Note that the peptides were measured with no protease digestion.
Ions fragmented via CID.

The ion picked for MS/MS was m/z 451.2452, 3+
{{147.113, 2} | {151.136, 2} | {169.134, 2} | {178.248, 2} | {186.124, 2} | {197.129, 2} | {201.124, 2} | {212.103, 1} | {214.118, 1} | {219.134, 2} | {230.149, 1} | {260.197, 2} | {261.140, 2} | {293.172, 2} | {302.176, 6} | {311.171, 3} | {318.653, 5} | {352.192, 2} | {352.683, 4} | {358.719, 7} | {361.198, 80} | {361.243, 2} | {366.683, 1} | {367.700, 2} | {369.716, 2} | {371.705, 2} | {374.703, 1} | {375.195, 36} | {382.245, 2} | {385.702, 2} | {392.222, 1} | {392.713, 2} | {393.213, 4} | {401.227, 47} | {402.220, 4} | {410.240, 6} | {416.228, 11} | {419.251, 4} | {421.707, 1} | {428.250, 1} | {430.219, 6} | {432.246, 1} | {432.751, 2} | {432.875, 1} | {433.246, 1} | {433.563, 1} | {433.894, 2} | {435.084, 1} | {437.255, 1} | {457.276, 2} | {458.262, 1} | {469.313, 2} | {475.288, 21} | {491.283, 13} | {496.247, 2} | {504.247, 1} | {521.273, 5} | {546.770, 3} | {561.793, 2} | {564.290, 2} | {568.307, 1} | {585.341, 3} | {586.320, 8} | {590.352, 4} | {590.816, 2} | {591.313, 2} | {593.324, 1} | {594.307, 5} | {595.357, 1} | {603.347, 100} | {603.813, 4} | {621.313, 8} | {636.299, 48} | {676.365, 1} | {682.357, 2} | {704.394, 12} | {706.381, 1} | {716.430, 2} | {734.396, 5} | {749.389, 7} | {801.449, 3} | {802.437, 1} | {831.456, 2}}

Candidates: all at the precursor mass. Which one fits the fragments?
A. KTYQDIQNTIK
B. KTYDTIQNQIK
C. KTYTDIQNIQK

Best fit: A

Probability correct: 99%
Fragment assignments: 147.113 y1 | 230.149 b2 | 260.197 y2 | 261.140 b4^2 | 293.172 y5-18^2 | 302.176 y5^2 | 318.653 b5^2 | 358.719 y6^2 | 361.243 y3 | 366.683 b6-17^2 | 375.195 b6^2 | 393.213 b3 | 416.228 y7^2 | 430.219 b7-18^2 | 457.276 y4-18 | 458.262 y4-17 | 475.288 y4 | 496.247 b8^2 | 504.247 b4-17 | 521.273 b4 | 546.770 b9^2 | 561.793 y9^2 | 585.341 y5-18 | 586.320 y5-17 | 594.307 b10-18^2 | 603.347 y5 | 636.299 b5 | 676.365 precursor^2 | 716.430 y6 | 749.389 b6 | 831.456 y7
Likely interfering peptide: VPNVGKSSL/2 at m/z 450.76, with 197.129 b2 | 219.134 y2 | 311.171 b3 | 410.240 b4 | 491.283 y5 | 590.352 y6 | 595.357 b6 | 704.394 y7 | 801.449 y8